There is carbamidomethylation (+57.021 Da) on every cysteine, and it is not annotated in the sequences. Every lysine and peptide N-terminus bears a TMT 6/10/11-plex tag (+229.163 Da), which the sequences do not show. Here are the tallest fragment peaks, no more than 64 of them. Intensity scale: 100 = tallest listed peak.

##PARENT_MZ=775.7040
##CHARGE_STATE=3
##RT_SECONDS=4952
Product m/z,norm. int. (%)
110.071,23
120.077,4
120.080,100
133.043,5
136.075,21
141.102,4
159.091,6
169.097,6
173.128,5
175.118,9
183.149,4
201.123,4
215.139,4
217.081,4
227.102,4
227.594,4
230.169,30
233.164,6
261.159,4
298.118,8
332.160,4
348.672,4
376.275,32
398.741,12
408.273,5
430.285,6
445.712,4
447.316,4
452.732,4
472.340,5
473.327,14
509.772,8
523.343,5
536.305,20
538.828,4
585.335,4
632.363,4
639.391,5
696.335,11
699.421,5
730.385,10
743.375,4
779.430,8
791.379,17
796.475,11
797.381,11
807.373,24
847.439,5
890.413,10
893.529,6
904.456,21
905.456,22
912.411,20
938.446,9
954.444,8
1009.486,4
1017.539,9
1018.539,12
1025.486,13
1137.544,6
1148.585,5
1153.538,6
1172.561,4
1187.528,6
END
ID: TVM(ox)DDFAQFLDTCCK - 0.99
Mods: oxidation on M3
Calculated mass: 2324.0893 Da
Mass error: +0.4 ppm
Backbone bonds with an ion: 10 of 14
From protein: Albumin (Alb, P07724)
Position in protein: 570-584
Protein's organism: Mus musculus
Annotation:
- 120.080: F immonium
- 376.275: y1
- 230.169: tag ion
- 807.373: b5
- 536.305: y2
- 912.411: y5
- 1025.486: b7
- 696.335: y3
- 797.381: y4
- 954.444: b6
- 1153.538: b8
- 430.285: b2
- 133.043: C(cam) immonium
- 1172.561: y7
- 743.375: b5-CH4SO
- 348.672: y3++

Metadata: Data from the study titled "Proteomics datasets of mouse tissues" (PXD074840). Taxonomy: Mus musculus. Recorded for this sample: strain: C57BL/6N; sex: male and female mixed in TMT set. The proteins had been digested by trypsin. These are HCD spectra acquired on Orbitrap Exploris 240.